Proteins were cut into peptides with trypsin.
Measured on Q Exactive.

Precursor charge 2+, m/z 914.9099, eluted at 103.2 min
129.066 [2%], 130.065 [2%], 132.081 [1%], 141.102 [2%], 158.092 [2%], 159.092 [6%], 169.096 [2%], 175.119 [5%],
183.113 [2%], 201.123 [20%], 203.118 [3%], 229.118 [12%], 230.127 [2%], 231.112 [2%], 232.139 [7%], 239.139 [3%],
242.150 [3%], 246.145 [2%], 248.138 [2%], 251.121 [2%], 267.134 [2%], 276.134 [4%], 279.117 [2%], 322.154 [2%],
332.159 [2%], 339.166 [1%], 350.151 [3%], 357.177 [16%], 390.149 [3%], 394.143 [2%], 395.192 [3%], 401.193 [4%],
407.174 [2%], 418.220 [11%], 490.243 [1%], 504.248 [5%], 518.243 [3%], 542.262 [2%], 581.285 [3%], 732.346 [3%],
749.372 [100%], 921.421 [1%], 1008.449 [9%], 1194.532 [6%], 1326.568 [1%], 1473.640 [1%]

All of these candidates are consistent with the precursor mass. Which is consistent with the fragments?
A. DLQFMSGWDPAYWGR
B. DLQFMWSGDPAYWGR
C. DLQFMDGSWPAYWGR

Option: B; peptide: DLQFMWSGDPAYWGR.

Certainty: 99%
Annotation: 175.12 [y1] | 232.14 [y2] | 418.22 [y3] | 581.29 [y4] | 749.37 [y6] | 921.42 [y8] | 1008.45 [y9] | 1194.53 [y10] | 229.12 [b2] | 357.18 [b3] | 504.25 [b4] | 158.09 [y1-NH3] | 401.19 [y3-NH3] | 732.35 [y6-NH3] | 339.17 [b3-H2O] | 201.12 [a2] | 141.10 [internal PA-CO] | 169.10 [internal PA] | 242.15 [internal LQ] | 248.14 [internal QF-CO] | 251.12 [internal FM-CO] | 276.13 [internal QF] | 279.12 [internal FM] | 322.15 [internal YW-CO] | 332.16 [internal PAY] | 350.15 [internal YW] | 407.17 [internal QFM] | 518.24 [internal PAYW] | 159.09 [imm. W]